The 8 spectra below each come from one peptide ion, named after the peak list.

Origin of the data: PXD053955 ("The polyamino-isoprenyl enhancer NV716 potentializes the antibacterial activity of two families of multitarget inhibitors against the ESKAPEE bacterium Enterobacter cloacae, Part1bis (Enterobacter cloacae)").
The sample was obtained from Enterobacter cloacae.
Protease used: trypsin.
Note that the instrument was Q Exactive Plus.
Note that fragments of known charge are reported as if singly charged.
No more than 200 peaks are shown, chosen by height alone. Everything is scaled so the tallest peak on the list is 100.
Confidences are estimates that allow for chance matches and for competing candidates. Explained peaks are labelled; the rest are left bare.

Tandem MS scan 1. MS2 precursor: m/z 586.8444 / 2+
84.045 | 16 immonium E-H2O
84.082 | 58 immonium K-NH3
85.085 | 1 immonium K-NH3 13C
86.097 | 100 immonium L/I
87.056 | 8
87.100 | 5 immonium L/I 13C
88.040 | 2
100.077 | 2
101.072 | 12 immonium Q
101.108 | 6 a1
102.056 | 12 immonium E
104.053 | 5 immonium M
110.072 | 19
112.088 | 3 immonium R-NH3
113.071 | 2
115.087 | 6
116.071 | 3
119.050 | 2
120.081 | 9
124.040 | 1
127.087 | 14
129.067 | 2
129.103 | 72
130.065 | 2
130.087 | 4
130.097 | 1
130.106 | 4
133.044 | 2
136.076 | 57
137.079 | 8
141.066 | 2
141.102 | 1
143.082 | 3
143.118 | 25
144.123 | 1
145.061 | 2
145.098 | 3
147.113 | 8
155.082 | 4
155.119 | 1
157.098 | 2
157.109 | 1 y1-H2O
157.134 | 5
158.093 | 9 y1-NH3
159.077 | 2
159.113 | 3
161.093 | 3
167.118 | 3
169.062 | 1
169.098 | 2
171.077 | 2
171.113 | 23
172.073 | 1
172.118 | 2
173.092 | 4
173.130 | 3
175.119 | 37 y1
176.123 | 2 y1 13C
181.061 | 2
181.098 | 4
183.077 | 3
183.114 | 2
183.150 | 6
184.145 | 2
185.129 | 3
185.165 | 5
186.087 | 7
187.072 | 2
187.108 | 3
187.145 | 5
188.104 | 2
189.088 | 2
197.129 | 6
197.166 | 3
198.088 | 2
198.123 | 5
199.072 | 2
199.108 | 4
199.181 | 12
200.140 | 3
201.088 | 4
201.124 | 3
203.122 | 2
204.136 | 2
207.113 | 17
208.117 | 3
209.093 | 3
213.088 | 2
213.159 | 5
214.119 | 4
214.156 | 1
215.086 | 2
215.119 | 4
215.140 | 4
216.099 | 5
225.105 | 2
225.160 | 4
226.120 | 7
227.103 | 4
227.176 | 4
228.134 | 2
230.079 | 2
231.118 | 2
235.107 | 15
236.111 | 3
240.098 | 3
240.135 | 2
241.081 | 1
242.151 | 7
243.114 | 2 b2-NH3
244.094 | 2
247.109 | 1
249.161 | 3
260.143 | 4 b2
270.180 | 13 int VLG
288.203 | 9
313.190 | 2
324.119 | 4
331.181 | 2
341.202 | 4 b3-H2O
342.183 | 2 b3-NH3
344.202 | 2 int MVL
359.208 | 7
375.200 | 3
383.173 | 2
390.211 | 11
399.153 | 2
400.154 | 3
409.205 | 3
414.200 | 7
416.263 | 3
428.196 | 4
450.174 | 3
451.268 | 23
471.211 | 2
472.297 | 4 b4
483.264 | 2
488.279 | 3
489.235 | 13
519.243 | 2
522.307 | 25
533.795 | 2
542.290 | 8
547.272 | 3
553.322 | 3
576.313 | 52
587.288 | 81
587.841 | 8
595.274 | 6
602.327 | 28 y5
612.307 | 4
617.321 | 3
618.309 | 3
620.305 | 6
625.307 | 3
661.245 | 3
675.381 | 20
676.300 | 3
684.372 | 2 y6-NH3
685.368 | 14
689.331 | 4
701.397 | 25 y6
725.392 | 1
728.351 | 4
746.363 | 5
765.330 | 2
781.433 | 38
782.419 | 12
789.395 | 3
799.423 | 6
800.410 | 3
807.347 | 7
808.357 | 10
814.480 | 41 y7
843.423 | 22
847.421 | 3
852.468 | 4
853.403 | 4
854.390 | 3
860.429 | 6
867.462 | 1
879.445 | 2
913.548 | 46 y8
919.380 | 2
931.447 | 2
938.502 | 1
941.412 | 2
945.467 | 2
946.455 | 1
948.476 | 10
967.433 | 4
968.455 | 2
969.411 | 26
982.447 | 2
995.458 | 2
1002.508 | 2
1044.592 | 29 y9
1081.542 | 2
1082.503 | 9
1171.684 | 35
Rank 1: KMVLVLGQER
Assignment confidence: firm, 99%
Calculated mass: 1171.6747 Da
Share of listed intensity explained: 29%
Neutral mass: 1171.674 Da

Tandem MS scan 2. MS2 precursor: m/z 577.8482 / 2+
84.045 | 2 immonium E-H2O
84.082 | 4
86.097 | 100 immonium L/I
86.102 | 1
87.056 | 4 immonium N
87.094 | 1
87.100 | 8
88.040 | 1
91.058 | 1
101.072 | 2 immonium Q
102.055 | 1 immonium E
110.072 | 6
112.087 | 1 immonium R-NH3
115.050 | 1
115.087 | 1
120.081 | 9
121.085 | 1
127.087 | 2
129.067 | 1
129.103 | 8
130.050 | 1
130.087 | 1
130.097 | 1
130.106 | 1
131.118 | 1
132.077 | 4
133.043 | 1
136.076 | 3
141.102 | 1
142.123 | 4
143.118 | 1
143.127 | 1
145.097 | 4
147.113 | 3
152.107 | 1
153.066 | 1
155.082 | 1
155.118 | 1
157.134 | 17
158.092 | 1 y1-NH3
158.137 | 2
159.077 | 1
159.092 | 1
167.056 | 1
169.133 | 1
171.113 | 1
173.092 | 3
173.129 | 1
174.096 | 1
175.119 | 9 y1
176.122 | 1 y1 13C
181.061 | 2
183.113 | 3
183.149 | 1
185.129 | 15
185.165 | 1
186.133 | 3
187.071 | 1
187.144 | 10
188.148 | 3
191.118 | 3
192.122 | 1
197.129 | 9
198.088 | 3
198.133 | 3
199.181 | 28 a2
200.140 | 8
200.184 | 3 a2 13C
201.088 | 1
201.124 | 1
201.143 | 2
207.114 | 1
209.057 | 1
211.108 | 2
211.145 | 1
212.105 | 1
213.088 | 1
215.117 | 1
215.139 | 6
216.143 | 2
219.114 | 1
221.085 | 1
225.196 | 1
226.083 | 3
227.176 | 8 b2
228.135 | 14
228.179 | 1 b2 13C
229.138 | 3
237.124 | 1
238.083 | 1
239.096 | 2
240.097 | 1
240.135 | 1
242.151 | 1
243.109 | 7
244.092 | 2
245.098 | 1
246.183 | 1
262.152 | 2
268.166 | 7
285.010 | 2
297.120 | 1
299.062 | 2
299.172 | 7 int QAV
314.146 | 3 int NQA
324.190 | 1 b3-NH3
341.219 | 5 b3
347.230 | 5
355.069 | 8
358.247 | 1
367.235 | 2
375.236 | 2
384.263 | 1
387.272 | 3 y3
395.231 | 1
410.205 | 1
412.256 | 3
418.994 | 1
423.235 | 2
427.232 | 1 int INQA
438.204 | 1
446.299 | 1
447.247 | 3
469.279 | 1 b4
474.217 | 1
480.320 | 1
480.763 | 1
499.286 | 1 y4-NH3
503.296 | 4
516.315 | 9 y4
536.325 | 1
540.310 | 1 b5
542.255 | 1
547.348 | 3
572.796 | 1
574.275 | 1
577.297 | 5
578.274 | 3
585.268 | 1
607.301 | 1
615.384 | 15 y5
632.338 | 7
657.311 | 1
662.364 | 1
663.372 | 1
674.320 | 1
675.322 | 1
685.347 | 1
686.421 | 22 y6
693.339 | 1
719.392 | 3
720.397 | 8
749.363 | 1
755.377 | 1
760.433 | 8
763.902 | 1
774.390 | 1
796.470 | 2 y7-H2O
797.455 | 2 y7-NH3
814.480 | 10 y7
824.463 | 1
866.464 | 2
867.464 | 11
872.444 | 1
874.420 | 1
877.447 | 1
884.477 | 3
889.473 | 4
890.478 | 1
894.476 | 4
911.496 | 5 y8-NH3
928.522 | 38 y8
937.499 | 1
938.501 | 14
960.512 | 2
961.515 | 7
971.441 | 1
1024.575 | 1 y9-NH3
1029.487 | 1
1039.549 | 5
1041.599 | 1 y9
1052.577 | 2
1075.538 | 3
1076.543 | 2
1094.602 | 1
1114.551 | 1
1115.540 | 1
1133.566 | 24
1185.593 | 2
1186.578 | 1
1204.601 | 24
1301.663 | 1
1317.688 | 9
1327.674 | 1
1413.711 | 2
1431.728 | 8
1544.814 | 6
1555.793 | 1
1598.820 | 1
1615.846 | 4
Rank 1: LINQAVEIVR
Assignment confidence: firm, 99%
Calculated mass: 1153.6819 Da
Share of listed intensity explained: 38%
Neutral mass: 1153.682 Da

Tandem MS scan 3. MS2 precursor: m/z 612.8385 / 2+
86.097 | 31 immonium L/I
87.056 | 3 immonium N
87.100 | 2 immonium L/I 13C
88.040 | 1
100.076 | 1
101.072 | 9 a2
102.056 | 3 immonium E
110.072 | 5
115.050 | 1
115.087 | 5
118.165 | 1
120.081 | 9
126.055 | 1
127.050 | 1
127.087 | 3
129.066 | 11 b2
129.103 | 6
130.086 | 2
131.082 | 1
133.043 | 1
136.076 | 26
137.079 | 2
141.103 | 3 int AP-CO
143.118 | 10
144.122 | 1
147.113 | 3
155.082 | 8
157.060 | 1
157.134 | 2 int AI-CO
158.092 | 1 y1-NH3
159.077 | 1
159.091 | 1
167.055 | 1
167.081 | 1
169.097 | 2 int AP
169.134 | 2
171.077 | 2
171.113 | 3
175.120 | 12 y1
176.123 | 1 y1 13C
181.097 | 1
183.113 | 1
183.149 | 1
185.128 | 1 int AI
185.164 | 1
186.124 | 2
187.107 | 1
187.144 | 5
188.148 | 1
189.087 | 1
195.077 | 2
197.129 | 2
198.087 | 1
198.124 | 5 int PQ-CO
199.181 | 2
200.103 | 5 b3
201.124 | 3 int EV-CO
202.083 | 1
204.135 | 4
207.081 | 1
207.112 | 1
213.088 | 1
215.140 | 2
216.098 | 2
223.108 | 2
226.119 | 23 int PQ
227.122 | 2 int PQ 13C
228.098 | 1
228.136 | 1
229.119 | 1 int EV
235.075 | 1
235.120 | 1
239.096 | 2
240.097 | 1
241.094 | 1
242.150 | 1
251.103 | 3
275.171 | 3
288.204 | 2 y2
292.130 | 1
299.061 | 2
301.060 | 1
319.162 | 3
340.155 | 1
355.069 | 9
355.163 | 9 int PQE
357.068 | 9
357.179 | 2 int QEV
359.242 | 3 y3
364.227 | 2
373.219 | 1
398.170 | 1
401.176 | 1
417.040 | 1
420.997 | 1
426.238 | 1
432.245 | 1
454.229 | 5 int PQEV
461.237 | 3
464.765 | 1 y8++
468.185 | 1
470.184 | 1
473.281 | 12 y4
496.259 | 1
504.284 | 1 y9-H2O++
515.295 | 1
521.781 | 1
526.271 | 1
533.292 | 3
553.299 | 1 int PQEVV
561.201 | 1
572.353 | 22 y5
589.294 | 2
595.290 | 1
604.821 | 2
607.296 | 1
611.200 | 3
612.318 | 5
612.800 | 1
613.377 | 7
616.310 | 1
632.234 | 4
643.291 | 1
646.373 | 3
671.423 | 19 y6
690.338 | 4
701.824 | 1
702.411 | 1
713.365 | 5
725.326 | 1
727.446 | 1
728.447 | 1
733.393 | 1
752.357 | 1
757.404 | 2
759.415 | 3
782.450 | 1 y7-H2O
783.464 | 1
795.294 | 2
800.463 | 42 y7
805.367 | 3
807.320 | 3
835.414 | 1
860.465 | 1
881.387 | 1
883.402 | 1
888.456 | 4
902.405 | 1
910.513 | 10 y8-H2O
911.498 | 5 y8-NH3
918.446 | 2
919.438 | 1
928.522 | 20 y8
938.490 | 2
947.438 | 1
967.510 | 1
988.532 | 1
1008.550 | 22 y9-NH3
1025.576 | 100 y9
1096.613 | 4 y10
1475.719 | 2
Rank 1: GAAPQEVVNAIR
Assignment confidence: firm, 99%
Calculated mass: 1223.6622 Da
Share of listed intensity explained: 60%
Neutral mass: 1223.662 Da

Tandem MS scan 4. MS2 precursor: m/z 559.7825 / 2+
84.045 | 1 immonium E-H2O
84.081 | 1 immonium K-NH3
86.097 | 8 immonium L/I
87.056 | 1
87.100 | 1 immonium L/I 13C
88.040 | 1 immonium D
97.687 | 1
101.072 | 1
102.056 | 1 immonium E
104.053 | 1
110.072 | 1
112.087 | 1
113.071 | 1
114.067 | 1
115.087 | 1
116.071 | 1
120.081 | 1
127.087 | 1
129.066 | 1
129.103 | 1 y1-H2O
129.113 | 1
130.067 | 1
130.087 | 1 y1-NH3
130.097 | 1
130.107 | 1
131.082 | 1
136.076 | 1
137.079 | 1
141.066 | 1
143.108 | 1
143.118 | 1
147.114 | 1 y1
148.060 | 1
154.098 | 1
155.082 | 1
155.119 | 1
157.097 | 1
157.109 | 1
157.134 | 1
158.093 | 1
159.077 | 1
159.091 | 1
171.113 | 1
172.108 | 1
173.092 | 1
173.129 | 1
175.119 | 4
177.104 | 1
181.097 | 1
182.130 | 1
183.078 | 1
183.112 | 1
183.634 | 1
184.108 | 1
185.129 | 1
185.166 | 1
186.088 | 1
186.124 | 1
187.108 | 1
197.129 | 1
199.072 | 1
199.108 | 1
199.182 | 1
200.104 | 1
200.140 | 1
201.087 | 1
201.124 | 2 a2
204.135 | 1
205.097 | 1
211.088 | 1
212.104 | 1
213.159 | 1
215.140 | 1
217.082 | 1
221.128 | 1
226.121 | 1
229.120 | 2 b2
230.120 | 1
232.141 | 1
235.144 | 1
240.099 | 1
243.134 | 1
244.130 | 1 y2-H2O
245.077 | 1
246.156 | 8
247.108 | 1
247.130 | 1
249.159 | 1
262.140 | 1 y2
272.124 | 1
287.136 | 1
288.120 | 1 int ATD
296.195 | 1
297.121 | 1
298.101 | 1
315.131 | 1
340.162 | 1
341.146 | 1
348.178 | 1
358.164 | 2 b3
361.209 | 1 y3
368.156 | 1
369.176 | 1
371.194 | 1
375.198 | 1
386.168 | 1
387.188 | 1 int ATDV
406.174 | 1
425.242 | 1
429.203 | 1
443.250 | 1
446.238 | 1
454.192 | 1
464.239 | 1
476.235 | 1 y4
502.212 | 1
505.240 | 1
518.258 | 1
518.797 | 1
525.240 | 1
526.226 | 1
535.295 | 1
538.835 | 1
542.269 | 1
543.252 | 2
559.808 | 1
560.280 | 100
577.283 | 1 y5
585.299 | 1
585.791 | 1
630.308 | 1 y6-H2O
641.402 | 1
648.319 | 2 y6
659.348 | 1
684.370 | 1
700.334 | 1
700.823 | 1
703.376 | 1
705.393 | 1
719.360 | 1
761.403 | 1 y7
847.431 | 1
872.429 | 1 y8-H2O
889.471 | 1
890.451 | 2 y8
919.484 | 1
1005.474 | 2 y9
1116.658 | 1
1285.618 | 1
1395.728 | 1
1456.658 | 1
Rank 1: IDEIATDVDK
Assignment confidence: firm, 99%
Calculated mass: 1117.5503 Da
Share of listed intensity explained: 17%
Source protein: Aspartate carbamoyltransferase (pyrB, A0A156XLZ2)
Neutral mass: 1117.550 Da

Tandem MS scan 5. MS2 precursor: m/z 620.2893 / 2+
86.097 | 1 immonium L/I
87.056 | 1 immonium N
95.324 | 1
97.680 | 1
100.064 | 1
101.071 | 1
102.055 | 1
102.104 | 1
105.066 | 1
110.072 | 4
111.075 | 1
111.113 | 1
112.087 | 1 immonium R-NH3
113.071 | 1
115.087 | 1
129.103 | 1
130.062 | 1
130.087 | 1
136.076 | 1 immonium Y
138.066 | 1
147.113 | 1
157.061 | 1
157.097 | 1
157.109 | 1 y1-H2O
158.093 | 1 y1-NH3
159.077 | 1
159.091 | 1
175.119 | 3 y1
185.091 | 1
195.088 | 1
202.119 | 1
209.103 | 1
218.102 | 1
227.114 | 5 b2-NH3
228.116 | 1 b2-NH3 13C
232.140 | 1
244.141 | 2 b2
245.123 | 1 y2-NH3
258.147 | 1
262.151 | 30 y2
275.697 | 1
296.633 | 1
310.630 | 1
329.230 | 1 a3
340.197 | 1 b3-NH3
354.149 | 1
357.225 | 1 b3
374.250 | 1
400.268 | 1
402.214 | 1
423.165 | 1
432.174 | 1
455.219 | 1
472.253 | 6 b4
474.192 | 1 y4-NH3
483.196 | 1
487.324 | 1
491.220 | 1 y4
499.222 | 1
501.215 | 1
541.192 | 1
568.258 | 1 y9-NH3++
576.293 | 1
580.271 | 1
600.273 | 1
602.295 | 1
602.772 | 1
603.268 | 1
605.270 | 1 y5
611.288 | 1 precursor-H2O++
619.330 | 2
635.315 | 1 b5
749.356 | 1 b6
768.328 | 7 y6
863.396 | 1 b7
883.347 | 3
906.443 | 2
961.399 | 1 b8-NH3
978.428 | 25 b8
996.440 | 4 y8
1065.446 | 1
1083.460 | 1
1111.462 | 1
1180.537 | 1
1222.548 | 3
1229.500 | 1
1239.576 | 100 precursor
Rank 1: SRLDYNNDSR
Assignment confidence: firm, 99%
Calculated mass: 1238.5640 Da
Share of listed intensity explained: 84%
Neutral mass: 1238.564 Da

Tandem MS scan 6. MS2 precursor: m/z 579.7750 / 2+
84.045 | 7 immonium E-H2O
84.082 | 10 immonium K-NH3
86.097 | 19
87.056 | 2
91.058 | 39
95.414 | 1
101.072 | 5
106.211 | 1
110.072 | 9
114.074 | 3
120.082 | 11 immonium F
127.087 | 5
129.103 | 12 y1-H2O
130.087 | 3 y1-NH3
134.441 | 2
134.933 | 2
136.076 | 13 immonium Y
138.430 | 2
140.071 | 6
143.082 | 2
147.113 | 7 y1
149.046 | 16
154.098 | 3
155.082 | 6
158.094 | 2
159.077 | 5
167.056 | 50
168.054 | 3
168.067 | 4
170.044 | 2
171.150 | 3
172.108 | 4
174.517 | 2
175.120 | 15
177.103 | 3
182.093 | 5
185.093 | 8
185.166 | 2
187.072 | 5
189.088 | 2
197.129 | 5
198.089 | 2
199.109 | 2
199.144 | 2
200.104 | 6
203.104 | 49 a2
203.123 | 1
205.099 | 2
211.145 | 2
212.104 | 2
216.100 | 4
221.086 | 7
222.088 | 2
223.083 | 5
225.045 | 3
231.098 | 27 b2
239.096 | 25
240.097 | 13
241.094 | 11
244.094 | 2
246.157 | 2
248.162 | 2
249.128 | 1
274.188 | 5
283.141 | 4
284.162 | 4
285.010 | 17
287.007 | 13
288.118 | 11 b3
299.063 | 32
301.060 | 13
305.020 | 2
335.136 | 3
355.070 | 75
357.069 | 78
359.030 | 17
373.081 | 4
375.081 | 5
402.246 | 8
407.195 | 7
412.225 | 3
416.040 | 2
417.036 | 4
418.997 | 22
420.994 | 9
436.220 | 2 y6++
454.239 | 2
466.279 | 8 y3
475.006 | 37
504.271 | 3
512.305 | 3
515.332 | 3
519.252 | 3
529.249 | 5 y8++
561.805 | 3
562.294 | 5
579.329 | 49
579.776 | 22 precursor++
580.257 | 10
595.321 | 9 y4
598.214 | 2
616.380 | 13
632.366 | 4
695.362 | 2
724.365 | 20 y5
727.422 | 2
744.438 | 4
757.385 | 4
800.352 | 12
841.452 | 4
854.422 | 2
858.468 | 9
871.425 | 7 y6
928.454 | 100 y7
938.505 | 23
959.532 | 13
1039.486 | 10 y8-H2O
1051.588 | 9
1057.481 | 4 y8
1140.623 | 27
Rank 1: TEGFEEYRK
Assignment confidence: firm, 99%
Calculated mass: 1157.5353 Da
Share of listed intensity explained: 27%
Neutral mass: 1157.535 Da

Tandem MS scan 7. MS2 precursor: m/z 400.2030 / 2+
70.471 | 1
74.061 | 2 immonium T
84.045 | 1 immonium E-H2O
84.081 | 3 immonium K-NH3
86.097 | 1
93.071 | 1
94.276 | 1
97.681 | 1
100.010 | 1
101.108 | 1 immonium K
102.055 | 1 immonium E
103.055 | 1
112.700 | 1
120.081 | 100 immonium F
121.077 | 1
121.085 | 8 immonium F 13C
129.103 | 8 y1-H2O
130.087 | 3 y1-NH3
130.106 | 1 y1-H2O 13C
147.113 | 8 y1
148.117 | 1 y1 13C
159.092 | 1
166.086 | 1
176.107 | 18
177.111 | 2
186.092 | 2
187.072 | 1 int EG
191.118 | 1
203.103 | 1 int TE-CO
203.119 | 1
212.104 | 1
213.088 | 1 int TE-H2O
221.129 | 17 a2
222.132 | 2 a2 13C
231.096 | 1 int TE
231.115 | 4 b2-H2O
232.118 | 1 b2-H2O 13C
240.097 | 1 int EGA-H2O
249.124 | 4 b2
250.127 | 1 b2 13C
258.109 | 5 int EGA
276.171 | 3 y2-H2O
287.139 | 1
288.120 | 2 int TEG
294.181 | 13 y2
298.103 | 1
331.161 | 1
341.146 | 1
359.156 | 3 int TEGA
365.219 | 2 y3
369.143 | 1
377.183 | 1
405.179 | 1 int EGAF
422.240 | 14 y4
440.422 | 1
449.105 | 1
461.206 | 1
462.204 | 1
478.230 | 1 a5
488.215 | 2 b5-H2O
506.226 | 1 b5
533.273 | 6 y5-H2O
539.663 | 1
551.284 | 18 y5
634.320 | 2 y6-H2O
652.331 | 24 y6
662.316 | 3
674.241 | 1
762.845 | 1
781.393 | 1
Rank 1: FTEGAFK
Assignment confidence: firm, 99%
Calculated mass: 798.3912 Da
Share of listed intensity explained: 87%
Neutral mass: 798.391 Da

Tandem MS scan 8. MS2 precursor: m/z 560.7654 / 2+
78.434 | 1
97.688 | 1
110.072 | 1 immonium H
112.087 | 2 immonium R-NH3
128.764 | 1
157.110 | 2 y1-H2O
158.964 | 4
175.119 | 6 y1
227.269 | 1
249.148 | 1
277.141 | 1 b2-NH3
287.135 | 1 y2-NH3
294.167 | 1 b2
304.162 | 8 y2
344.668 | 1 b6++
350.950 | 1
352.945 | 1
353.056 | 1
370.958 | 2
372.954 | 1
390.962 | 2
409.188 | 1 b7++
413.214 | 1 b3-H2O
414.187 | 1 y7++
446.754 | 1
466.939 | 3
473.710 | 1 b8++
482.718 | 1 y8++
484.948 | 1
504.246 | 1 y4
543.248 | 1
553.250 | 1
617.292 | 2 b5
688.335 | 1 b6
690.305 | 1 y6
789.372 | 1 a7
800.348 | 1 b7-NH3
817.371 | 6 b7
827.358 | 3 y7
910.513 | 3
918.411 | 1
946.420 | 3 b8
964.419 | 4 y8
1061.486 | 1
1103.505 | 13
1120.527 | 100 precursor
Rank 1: RHHGEAEER
Assignment confidence: firm, 99%
Calculated mass: 1119.5170 Da
Share of listed intensity explained: 80%
Source protein: Glyoxylate/hydroxypyruvate reductase B (ghrB, A0A7H8UBI4)
Neutral mass: 1119.516 Da